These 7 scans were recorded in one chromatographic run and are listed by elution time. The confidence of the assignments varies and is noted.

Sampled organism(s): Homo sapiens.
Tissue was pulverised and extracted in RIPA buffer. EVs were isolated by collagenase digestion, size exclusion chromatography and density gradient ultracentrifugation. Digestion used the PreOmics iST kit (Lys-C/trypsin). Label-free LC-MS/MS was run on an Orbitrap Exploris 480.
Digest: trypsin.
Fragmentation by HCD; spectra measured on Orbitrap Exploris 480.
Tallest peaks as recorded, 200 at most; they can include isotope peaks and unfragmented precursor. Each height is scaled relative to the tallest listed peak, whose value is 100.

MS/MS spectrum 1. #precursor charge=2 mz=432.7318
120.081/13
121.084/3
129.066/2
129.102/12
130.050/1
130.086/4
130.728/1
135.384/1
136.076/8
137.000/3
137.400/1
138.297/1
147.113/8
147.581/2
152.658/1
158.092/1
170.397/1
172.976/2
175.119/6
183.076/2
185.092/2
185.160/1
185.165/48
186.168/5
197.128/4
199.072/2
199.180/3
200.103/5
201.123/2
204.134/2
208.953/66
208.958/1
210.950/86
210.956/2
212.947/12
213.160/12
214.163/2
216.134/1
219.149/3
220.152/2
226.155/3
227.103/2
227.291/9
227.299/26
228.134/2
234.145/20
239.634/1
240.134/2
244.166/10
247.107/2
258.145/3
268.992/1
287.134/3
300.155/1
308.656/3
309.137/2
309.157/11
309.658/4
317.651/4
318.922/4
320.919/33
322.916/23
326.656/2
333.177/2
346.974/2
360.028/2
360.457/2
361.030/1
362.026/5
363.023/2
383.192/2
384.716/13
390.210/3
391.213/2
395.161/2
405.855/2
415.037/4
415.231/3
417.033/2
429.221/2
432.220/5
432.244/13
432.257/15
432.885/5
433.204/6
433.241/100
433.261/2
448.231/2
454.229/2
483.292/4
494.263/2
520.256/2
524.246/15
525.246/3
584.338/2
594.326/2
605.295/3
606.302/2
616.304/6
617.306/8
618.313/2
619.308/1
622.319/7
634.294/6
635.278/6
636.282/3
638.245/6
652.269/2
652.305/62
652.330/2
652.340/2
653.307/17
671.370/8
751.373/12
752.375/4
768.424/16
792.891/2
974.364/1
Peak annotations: 175.12 -> y1, 652.31 -> y5, 326.66 -> y5++, 751.37 -> y6, 213.16 -> b2, 619.31 -> b5, 158.09 -> y1-NH3, 634.29 -> y5-H2O, 635.28 -> y5-NH3, 317.65 -> y5-H2O++, 185.17 -> a2, 186.17 -> a2 isotope, 214.16 -> b2 isotope, 636.28 -> y5-NH3 isotope, 653.31 -> y5 isotope, 752.38 -> y6 isotope
Proposed sequence: IVW[+3.9949]TDAR (strong)
Error: -1.2 ppm
Matched intensity: 21%
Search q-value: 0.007

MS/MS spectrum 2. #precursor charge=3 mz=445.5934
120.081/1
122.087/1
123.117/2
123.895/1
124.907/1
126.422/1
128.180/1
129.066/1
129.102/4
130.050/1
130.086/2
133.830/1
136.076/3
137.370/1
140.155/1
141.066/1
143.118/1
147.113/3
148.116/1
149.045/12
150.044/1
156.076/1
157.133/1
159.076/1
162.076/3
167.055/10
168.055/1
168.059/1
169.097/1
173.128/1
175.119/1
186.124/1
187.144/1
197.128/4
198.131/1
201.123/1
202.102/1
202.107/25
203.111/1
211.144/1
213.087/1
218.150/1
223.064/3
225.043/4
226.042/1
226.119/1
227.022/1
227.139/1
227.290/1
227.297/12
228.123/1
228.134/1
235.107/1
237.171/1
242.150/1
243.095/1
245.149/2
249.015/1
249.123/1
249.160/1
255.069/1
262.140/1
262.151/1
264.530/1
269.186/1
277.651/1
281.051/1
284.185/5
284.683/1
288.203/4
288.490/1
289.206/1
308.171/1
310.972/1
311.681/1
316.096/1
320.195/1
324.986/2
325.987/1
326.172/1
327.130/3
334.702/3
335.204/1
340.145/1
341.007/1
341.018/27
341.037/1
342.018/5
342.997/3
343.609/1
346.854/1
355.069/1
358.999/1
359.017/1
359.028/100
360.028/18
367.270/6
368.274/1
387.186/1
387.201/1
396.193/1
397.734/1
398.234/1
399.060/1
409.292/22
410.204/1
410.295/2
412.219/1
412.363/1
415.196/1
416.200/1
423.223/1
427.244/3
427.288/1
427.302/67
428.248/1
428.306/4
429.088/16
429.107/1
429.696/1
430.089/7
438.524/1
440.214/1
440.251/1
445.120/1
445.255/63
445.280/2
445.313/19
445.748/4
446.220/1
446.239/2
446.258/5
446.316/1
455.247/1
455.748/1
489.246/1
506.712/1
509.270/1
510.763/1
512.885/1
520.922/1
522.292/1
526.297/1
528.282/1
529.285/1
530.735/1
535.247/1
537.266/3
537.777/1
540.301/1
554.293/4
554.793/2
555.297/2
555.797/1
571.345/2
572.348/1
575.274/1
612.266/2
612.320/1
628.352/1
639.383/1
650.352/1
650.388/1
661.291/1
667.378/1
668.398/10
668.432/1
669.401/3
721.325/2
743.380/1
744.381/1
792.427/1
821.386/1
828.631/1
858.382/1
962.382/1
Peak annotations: 147.11 -> y1, 571.35 -> y5, 668.40 -> y6, 334.70 -> y6++, 440.25 -> b4, 554.29 -> b5, 277.65 -> b5++, 667.38 -> b6, 129.10 -> y1-H2O, 130.09 -> y1-NH3, 650.39 -> y6-H2O, 211.14 -> b2-NH3, 423.22 -> b4-NH3, 537.27 -> b5-NH3, 650.35 -> b6-NH3, 526.30 -> a5, 639.38 -> a6, 148.12 -> y1 isotope, 335.20 -> y6++ isotope, 555.30 -> b5 isotope, 572.35 -> y5 isotope, 669.40 -> y6 isotope
Proposed sequence: KVPN[+0.9840]NIPPDIVK (very weak); alternatively KVPNN[+0.9840]IPPDIVK (very weak)

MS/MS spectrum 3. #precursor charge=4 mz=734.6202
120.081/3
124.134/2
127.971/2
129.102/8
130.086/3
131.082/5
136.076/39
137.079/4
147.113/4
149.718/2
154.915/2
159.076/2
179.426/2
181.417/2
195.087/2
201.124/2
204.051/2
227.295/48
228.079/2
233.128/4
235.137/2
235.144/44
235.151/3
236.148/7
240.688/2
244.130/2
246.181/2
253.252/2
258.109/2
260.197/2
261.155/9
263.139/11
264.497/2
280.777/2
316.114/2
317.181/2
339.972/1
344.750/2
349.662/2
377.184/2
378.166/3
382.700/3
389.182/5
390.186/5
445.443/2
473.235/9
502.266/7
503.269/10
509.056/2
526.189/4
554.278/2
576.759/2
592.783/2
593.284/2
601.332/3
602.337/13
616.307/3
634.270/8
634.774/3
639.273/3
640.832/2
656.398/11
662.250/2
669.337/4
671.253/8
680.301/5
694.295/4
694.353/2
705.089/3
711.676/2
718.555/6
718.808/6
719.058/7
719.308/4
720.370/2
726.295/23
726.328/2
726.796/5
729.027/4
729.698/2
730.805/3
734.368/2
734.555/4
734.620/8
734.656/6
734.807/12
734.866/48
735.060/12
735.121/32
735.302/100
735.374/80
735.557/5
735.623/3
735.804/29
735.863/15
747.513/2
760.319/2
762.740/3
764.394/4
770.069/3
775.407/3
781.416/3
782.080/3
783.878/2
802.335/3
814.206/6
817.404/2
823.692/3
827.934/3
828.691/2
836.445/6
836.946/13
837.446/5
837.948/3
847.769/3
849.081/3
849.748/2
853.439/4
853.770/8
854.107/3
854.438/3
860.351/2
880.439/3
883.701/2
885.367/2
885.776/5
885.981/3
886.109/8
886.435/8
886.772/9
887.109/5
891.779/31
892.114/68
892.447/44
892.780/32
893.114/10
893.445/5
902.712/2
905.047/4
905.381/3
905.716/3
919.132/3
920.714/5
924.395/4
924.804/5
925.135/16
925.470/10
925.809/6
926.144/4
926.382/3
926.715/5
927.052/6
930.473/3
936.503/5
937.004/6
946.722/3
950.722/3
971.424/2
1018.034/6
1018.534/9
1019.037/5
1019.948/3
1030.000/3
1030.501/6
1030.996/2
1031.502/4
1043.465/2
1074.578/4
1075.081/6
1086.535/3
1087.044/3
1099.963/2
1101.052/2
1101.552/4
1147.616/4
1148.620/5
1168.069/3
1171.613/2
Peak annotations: 147.11 -> y1, 261.16 -> y2, 131.08 -> y2++, 473.24 -> y4, 601.33 -> y5, 764.39 -> y6, 382.70 -> y6++, 836.45 -> y14++, 885.98 -> y15++, 936.50 -> y16++, 1018.03 -> y17++, 1074.58 -> y18++, 1171.61 -> y20++, 781.42 -> y20+++, 853.44 -> y22+++, 891.78 -> y23+++, 924.80 -> y24+++, 263.14 -> b2, 378.17 -> b3, 880.44 -> b15++, 1030.00 -> b18++, 1086.54 -> b19++, 1168.07 -> b20++, 129.10 -> y1-H2O, 130.09 -> y1-NH3, 244.13 -> y2-NH3, 827.93 -> y14-NH3++, 235.14 -> a2, 734.62 -> parent++++, 136.08 -> imm. Y, 137.08 -> imm. Y isotope, 236.15 -> a2 isotope, 853.77 -> y22+++ isotope, 854.11 -> y22+++ 2nd isotope, 854.44 -> y22+++ 3rd isotope, 892.11 -> y23+++ isotope, 892.45 -> y23+++ 2nd isotope, 892.78 -> y23+++ 3rd isotope, 937.00 -> y16++ isotope, 1018.53 -> y17++ isotope, 1019.04 -> y17++ 2nd isotope, 1030.50 -> b18++ isotope, 1031.00 -> b18++ 2nd isotope, 1031.50 -> b18++ 3rd isotope, 1075.08 -> y18++ isotope, 1087.04 -> b19++ isotope
Proposed sequence: YVDSEGHLYTVPIREQGNIYKPN[+0.9840]NK (strong)
Error: +0.2 ppm
Matched intensity: 34%
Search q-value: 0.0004

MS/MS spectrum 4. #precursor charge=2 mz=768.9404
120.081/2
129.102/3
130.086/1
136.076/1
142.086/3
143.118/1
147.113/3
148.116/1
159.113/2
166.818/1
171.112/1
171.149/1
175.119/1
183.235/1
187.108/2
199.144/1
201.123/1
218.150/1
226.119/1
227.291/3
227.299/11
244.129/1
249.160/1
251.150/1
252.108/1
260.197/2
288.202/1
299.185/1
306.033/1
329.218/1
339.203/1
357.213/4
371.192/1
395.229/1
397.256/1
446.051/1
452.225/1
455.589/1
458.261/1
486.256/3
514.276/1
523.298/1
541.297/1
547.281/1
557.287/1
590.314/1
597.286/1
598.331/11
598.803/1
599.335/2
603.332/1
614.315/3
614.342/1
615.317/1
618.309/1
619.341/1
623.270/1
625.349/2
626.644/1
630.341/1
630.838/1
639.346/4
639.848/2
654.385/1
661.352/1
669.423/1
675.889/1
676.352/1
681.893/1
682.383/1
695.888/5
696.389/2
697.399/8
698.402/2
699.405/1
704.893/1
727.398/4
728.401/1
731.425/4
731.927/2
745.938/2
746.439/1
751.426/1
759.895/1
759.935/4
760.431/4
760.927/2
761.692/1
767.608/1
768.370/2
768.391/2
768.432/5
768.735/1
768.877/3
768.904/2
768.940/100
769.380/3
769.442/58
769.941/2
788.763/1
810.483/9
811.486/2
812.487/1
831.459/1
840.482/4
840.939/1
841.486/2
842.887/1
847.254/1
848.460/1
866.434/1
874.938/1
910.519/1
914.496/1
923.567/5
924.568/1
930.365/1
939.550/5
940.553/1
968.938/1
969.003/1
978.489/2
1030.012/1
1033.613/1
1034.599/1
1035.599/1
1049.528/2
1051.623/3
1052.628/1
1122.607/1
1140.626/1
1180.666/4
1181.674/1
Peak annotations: 147.11 -> y1, 260.20 -> y2, 397.26 -> y3, 598.33 -> y6, 697.40 -> y7, 810.48 -> y8, 923.57 -> y9, 1051.62 -> y10, 1180.67 -> y11, 675.89 -> y13++, 244.13 -> b2, 357.21 -> b3, 486.26 -> b4, 614.32 -> b5, 727.40 -> b6, 840.48 -> b7, 939.55 -> b8, 1140.63 -> b11, 639.35 -> b12++, 695.89 -> b13++, 129.10 -> y1-H2O, 130.09 -> y1-NH3, 523.30 -> y5-H2O, 1033.61 -> y10-H2O, 1034.60 -> y10-NH3, 226.12 -> b2-H2O, 339.20 -> b3-H2O, 597.29 -> b5-NH3, 1122.61 -> b11-H2O, 630.34 -> b12-H2O++, 159.11 -> a1, 329.22 -> a3, 458.26 -> a4, 699.41 -> a6, 812.49 -> a7, 759.94 -> parent-H2O++, 768.94 -> parent++, 143.12 -> int. GL-CO, 171.11 -> int. GL, 251.15 -> int. HL, 371.19 -> int. LEQ, 148.12 -> y1 isotope, 599.34 -> y6 isotope, 615.32 -> b5 isotope, 630.84 -> b12-H2O++ isotope, 639.85 -> b12++ isotope, 696.39 -> b13++ isotope, 698.40 -> y7 isotope, 728.40 -> b6 isotope, 760.43 -> parent-H2O++ isotope, 760.93 -> parent-H2O++ 2nd isotope, 769.44 -> parent++ isotope, 769.94 -> parent++ 2nd isotope, 811.49 -> y8 isotope, 841.49 -> b7 isotope, 924.57 -> y9 isotope, 940.55 -> b8 isotope, 1035.60 -> y10-NH3 isotope, 1052.63 -> y10 isotope, 1181.67 -> y11 isotope
Proposed sequence: K[+58.0055]GLEQLLVGGSHLK (moderate)

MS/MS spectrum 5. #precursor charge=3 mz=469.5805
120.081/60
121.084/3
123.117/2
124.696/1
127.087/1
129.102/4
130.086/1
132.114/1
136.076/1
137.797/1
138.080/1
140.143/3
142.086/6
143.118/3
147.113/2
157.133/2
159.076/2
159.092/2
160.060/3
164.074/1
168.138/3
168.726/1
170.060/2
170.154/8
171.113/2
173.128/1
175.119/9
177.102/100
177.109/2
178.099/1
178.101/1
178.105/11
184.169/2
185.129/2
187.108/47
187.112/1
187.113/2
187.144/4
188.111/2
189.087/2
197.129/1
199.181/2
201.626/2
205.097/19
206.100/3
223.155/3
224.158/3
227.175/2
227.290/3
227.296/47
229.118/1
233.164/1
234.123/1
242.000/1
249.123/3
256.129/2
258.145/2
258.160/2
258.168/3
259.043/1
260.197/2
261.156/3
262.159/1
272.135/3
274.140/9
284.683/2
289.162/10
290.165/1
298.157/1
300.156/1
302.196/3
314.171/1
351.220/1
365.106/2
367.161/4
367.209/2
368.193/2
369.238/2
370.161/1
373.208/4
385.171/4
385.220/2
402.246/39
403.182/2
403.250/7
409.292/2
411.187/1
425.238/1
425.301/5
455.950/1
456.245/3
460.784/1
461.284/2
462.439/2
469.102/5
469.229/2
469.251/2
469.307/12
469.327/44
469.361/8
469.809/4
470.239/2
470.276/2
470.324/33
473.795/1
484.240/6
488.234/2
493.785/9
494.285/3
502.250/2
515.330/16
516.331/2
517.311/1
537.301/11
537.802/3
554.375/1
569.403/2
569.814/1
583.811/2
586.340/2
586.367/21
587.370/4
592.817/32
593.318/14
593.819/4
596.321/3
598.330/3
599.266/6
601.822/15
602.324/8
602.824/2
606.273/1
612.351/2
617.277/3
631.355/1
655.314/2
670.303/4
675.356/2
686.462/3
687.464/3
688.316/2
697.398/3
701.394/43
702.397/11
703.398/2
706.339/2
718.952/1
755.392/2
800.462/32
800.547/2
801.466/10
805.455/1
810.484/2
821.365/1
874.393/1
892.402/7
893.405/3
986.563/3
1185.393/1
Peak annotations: 175.12 -> y1, 289.16 -> y2, 402.25 -> y3, 201.63 -> y3++, 515.33 -> y4, 258.17 -> y4++, 586.37 -> y5, 701.39 -> y6, 800.46 -> y7, 986.56 -> y8, 493.79 -> y8++, 537.30 -> y9++, 601.82 -> y10++, 675.36 -> y11++, 205.10 -> b2, 706.34 -> b6, 821.37 -> b7, 411.19 -> b7++, 892.40 -> b8, 272.14 -> y2-NH3, 385.22 -> y3-NH3, 592.82 -> y10-H2O++, 874.39 -> b8-H2O, 177.10 -> a2, 157.13 -> int. AI-CO, 185.13 -> int. AI, 199.18 -> int. IL-CO, 227.18 -> int. IL, 256.13 -> int. SK[+58.0055]-H2O, 274.14 -> int. SK[+58.0055], 300.16 -> int. DAI, 373.21 -> int. SK[+58.0055]V, 385.17 -> int. ESK[+58.0055]-H2O, 403.18 -> int. ESK[+58.0055], 488.23 -> int. SK[+58.0055]VD, 502.25 -> int. ESK[+58.0055]V, 120.08 -> imm. F, 121.08 -> imm. F isotope, 206.10 -> b2 isotope, 290.17 -> y2 isotope, 403.25 -> y3 isotope, 494.29 -> y8++ isotope, 516.33 -> y4 isotope, 537.80 -> y9++ isotope, 587.37 -> y5 isotope, 593.32 -> y10-H2O++ isotope, 593.82 -> y10-H2O++ 2nd isotope, 602.32 -> y10++ isotope, 602.82 -> y10++ 2nd isotope, 702.40 -> y6 isotope, 703.40 -> y6 2nd isotope, 801.47 -> y7 isotope, 893.41 -> b8 isotope
Proposed sequence: GFESK[+58.0055]VDAILNR (moderate)

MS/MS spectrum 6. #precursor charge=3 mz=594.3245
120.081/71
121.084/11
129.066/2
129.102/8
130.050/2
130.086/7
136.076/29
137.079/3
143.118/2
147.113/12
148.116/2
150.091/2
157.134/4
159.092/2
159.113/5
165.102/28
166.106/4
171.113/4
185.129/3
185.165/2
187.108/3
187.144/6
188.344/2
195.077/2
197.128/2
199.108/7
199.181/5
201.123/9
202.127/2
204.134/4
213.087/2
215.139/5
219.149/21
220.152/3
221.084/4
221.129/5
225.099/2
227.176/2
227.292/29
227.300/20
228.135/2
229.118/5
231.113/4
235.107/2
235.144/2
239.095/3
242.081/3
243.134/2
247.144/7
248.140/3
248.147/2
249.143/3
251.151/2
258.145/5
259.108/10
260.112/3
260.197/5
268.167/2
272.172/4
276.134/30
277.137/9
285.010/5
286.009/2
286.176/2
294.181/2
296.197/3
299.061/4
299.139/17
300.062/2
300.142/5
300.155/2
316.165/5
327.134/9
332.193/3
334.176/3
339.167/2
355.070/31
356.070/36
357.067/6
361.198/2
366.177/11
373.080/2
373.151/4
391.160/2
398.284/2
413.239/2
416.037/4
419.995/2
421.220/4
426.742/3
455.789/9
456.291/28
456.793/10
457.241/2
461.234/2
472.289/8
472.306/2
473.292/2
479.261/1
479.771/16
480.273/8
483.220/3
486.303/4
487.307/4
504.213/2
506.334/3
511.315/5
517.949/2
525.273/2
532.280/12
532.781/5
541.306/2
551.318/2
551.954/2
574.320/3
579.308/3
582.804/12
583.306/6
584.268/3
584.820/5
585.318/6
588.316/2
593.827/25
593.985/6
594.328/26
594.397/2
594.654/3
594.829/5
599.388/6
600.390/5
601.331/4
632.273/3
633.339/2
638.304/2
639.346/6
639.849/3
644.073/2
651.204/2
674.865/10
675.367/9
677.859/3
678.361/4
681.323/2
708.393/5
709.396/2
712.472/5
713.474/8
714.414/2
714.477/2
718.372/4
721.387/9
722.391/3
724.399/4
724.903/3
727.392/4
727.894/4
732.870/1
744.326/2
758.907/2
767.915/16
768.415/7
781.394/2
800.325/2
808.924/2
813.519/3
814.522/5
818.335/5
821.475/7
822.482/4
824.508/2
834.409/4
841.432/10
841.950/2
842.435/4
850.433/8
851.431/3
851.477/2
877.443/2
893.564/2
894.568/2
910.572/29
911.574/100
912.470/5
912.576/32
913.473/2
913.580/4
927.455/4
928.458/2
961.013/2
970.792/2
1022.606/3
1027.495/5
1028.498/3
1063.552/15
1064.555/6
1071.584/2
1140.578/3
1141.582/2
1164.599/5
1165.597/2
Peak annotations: 472.29 -> y4, 601.33 -> y5, 714.41 -> y6, 851.48 -> y7, 1063.55 -> y9, 532.28 -> y9++, 1164.60 -> y10, 582.80 -> y10++, 639.35 -> y11++, 674.87 -> y12++, 724.40 -> y13++, 767.92 -> y14++, 247.14 -> b2, 334.18 -> b3, 201.12 -> y2-H2O, 228.14 -> y4-NH3++, 758.91 -> y14-H2O++, 316.17 -> b3-H2O, 525.27 -> b10-H2O++, 219.15 -> a2, 588.32 -> parent-H2O+++, 594.33 -> parent+++, 258.15 -> int. SVA, 268.17 -> int. AIT-H2O, 286.18 -> int. AIT, 366.18 -> int. DHL, 120.08 -> imm. F, 121.08 -> imm. F isotope, 202.13 -> y2-H2O isotope, 220.15 -> a2 isotope, 248.15 -> b2 isotope, 473.29 -> y4 isotope, 532.78 -> y9++ isotope, 583.31 -> y10++ isotope, 639.85 -> y11++ isotope, 675.37 -> y12++ isotope, 724.90 -> y13++ isotope, 768.42 -> y14++ isotope, 1064.56 -> y9 isotope, 1165.60 -> y10 isotope
Proposed sequence: VFSVAITPDHLEPRLS (very strong)
Error: -0.1 ppm
Matched intensity: 25%
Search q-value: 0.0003

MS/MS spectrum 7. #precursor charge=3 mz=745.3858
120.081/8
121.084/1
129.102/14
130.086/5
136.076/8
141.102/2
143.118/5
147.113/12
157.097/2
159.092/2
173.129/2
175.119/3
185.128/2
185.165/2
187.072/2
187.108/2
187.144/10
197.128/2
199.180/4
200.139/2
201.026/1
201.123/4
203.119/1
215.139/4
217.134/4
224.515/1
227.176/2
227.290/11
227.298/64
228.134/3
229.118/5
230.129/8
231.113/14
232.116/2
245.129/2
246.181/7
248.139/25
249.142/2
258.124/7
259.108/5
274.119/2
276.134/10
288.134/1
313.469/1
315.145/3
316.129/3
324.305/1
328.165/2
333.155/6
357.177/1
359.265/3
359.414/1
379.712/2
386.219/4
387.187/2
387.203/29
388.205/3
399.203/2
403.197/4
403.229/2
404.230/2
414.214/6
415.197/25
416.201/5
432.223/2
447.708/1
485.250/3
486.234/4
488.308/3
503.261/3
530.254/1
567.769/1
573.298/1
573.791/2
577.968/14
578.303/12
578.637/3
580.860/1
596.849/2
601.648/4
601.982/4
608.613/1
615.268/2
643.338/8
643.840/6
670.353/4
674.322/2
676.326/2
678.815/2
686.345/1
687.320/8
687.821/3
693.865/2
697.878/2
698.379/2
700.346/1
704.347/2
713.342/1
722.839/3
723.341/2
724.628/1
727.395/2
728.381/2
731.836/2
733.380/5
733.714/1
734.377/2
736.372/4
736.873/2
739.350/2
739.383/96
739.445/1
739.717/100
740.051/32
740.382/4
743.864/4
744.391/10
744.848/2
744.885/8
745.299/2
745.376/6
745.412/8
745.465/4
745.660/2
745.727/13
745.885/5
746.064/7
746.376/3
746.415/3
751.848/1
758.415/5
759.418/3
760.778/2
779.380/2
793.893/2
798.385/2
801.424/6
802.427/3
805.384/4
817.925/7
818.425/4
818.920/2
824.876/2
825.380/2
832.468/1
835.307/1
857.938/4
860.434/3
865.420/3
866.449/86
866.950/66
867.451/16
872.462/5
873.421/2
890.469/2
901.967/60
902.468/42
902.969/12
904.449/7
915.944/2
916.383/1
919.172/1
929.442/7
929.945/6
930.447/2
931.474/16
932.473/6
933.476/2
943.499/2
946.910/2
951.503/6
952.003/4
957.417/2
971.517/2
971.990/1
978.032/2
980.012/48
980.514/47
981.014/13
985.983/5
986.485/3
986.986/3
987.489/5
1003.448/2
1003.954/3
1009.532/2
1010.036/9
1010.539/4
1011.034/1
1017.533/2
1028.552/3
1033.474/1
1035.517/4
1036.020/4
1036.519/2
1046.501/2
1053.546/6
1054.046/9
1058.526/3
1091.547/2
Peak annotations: 147.11 -> y1, 246.18 -> y2, 359.27 -> y3, 488.31 -> y4, 860.43 -> y7, 931.47 -> y8, 1046.50 -> y9, 693.87 -> y12++, 817.93 -> y14++, 866.45 -> y15++, 901.97 -> y16++, 951.50 -> y17++, 980.01 -> y18++, 1053.55 -> y19++, 276.13 -> b2, 333.16 -> b3, 432.22 -> b4, 503.26 -> b5, 129.10 -> y1-H2O, 130.09 -> y1-NH3, 727.40 -> y6-H2O, 728.38 -> y6-NH3, 857.94 -> y15-NH3++, 258.12 -> b2-H2O, 259.11 -> b2-NH3, 315.15 -> b3-H2O, 316.13 -> b3-NH3, 414.21 -> b4-H2O, 415.20 -> b4-NH3, 485.25 -> b5-H2O, 486.23 -> b5-NH3, 943.50 -> b9-H2O, 643.34 -> b12-H2O++, 736.37 -> b14-H2O++, 865.42 -> b16-NH3++, 929.44 -> b17-H2O++, 985.98 -> b18-H2O++, 1035.52 -> b19-H2O++, 248.14 -> a2, 404.23 -> a4, 739.38 -> parent-H2O+++, 157.10 -> int. GV, 185.13 -> int. IA, 187.07 -> int. N[+0.9840]A, 187.14 -> int. TI-CO, 197.13 -> int. TI-H2O, 215.14 -> int. TI, 217.13 -> int. PF-CO, 228.13 -> int. GVA, 245.13 -> int. PF, 120.08 -> imm. F, 121.08 -> imm. F isotope, 249.14 -> a2 isotope, 416.20 -> b4-NH3 isotope, 643.84 -> b12-H2O++ isotope, 736.87 -> b14-H2O++ isotope, 739.72 -> parent-H2O+++ isotope, 740.05 -> parent-H2O+++ 2nd isotope, 740.38 -> parent-H2O+++ 3rd isotope, 818.43 -> y14++ isotope, 818.92 -> y14++ 2nd isotope, 866.95 -> y15++ isotope, 867.45 -> y15++ 2nd isotope, 902.47 -> y16++ isotope, 902.97 -> y16++ 2nd isotope, 929.95 -> b17-H2O++ isotope, 930.45 -> b17-H2O++ 2nd isotope, 932.47 -> y8 isotope, 933.48 -> y8 2nd isotope, 952.00 -> y17++ isotope, 980.51 -> y18++ isotope, 981.01 -> y18++ 2nd isotope, 986.49 -> b18-H2O++ isotope, 986.99 -> b18-H2O++ 2nd isotope, 987.49 -> b18-H2O++ 3rd isotope, 1036.02 -> b19-H2O++ isotope, 1036.52 -> b19-H2O++ 2nd isotope, 1054.05 -> y19++ isotope
Proposed sequence: QFGVAPFTIARN[+0.9840]ADQEELVK (very strong)
Error: -1.0 ppm
Matched intensity: 67%
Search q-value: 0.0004